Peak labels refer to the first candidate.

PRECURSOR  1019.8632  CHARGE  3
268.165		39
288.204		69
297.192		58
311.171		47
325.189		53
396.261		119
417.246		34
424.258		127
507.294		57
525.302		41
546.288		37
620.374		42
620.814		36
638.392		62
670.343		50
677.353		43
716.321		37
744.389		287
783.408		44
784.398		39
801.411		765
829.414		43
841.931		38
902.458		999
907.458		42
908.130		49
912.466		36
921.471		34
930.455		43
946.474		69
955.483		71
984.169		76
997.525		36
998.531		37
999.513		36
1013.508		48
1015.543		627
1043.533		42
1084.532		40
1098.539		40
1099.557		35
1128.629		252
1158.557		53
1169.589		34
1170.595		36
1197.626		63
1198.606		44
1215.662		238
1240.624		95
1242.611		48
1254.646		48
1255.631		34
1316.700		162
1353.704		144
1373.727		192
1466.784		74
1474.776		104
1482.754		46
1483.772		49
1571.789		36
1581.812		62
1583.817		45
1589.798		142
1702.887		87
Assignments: 288.204 y2+, 417.246 y3+, 546.288 y4+, 744.389 y6+, 801.411 y7+, 902.458 y8+, 1015.543 y9+, 1128.629 y10+, 1215.662 y11+, 1316.700 y12+, 1373.727 y13+, 1474.776 y14+, 1589.798 y15+, 1702.887 y16+, 268.165 b3+, 783.408 y7-H2O+, 997.525 y9-H2O+, 1571.789 y15-H2O+, 1013.508 b20-NH3++, 998.531 y9-H2O+ M+1
Proposed peptide: PGLTLC[Carbamidomethyl]AK[Acetyl]GC[Carbamidomethyl]AAILDTGTSLITGPTEEIR 65% / [Acetyl]-PGLTLC[Carbamidomethyl]AKGC[Carbamidomethyl]AAILDTGTSLITGPTEEIR 35%
Same sequence; the site is what is uncertain.
Source protein: Napsin-A (NAPSA, O96009)
Location: 269-297

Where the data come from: organism=Homo sapiens. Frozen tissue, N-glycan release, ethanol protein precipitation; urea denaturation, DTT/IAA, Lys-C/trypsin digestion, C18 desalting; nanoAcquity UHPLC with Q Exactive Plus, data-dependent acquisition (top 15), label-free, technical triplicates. Sample details: material: lung tissue; clinical group: lung adenocarcinoma tumor; method: nanoLC-MS/MS, Q Exactive Plus, data-dependent, label-free. Fragmented using HCD.